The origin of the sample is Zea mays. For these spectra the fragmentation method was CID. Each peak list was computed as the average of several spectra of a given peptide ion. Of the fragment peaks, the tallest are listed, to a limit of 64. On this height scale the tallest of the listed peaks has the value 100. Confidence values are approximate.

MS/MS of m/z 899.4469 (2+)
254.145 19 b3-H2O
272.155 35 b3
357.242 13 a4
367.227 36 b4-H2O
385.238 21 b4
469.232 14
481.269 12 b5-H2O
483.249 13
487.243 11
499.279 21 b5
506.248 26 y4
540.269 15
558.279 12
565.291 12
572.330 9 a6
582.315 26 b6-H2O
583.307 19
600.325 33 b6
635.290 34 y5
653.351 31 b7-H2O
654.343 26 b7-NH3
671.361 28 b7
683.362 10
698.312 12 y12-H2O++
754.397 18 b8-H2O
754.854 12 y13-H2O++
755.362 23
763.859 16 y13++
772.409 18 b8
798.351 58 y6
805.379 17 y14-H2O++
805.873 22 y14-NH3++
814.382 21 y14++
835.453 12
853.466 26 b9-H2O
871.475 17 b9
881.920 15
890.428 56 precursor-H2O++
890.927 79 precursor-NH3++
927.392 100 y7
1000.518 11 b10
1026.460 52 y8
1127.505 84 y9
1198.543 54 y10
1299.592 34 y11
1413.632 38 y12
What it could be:
  GITINTATVEYETETR - very strong
Modifications: none
Calculated mass: 1796.8792 Da
Bonds covered: 11 of 15
Order taken from the database: G1-I2, T13-R16